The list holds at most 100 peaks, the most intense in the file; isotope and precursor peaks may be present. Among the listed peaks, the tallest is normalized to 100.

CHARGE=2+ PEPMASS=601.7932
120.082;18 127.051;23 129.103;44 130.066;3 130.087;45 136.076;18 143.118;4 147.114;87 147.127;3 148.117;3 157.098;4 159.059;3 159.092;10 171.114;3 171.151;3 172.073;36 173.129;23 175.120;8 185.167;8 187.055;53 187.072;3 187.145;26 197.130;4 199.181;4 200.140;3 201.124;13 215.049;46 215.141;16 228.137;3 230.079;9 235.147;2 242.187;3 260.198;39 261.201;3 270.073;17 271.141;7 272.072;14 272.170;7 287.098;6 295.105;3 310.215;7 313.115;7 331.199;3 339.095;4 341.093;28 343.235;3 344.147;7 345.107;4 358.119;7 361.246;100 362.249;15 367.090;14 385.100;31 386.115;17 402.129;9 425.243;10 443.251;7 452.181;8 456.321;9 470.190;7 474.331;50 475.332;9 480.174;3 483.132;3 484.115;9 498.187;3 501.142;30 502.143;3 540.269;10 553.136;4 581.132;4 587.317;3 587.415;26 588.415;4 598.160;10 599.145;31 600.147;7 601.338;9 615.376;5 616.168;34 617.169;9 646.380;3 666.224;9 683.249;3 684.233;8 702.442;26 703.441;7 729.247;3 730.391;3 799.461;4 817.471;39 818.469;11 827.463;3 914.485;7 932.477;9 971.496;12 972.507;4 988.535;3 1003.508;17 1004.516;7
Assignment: C[Pyro-carbamidomethyl]AGNDDIITIK 75%
Peak assignments: [(129.103, "y1-18"), (130.087, "y1-17"), (147.114, "y1"), (148.117, "y1 13C"), (172.073, "int. GN"), (187.055, "a2"), (187.145, "int. IT-28"), (197.130, "int. IT-18"), (215.049, "b2"), (215.141, "int. IT"), (230.079, "int. ND"), (242.187, "y2-18"), (260.198, "y2"), (261.201, "y2 13C"), (272.072, "b3"), (287.098, "int. GND"), (343.235, "y3-18"), (344.147, "int. DDI"), (345.107, "int. NDD"), (358.119, "a4"), (361.246, "y3"), (362.249, "y3 13C"), (386.115, "b4"), (402.129, "int. GNDD"), (443.251, "int. DIIT"), (456.321, "y4-18"), (474.331, "y4"), (475.332, "y4 13C"), (483.132, "b5-18"), (484.115, "b5-17"), (501.142, "b5"), (502.143, "b5 13C"), (587.415, "y5"), (588.415, "y5 13C"), (598.160, "b6-18"), (599.145, "b6-17"), (600.147, "b6-17 13C"), (616.168, "b6"), (617.169, "b6 13C"), (702.442, "y6"), (703.441, "y6 13C"), (729.247, "b7"), (799.461, "y7-18"), (817.471, "y7"), (818.469, "y7 13C"), (914.485, "y8-17"), (988.535, "y9")]

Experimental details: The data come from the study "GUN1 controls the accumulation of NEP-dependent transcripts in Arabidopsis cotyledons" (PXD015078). The sample analysed here came from Arabidopsis thaliana. Experimental condition: strain: Col-0; genotype: wild type; material: seedlings (cotyledons); treatment: lincomycin; time: 6 days after sowing; extract: soluble protein fraction. Digestion enzyme: trypsin. These spectra were measured on Q Exactive.